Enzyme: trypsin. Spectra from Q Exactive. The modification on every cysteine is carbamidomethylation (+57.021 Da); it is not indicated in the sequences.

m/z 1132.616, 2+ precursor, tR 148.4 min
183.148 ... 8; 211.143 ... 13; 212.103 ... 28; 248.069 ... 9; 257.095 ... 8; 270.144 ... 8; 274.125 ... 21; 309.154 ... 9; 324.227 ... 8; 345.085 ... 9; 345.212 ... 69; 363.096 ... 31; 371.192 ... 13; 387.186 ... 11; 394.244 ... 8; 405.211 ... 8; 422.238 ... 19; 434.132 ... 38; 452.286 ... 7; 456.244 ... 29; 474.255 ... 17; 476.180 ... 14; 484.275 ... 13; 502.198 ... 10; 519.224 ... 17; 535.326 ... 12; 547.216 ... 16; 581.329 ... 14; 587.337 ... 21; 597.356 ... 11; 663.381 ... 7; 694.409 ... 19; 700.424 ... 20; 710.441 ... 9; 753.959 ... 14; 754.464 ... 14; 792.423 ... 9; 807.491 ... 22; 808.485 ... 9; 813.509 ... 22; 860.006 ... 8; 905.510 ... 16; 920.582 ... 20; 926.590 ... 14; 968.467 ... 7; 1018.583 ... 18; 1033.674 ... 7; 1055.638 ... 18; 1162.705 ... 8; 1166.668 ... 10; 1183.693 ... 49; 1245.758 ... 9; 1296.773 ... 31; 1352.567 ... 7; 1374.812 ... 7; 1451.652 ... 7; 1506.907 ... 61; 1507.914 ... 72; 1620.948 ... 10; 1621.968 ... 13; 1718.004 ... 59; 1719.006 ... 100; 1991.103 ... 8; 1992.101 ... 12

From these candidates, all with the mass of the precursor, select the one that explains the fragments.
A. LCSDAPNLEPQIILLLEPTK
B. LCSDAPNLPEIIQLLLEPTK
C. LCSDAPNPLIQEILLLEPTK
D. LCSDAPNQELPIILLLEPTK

Option C, LCSDAPNPLIQEILLLEPTK. Number of matched b and y ions: 14 for A, 15 for B, 17 for C and 14 for D.

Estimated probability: 99%
Peak identities:
* 345.21 = y3
* 474.26 = y4
* 587.34 = y5
* 700.42 = y6
* 813.51 = y7
* 926.59 = y8
* 1055.64 = y9
* 1183.69 = y10
* 1296.77 = y11
* 1506.91 = y13
* 753.96 = y13++
* 1620.95 = y14
* 1718.00 = y15
* 1991.10 = y18
* 274.13 = b2
* 476.18 = b4
* 547.22 = b5
* 456.24 = y4-H2O
* 1166.67 = y10-NH3
* 519.22 = a5
* 183.15 = internal-PL-CO
* 211.14 = internal-PL
* 212.10 = internal-PN
* 248.07 = internal-CS
* 309.15 = internal-PNP
* 324.23 = internal-PLI
* 345.09 = internal-CSD-H2O
* 363.10 = internal-CSD
* 371.19 = internal-IQE
* 422.24 = internal-PNPL
* 434.13 = internal-CSDA
* 452.29 = internal-PLIQ
* 484.28 = internal-LIQE
* 535.33 = internal-PNPLI
* 581.33 = internal-PLIQE
* 663.38 = internal-PNPLIQ
* 694.41 = internal-PLIQEI
* 754.46 = y13++ M+1
* 1507.91 = y13 M+1
* 1719.01 = y15 M+1
* 1992.10 = y18 M+1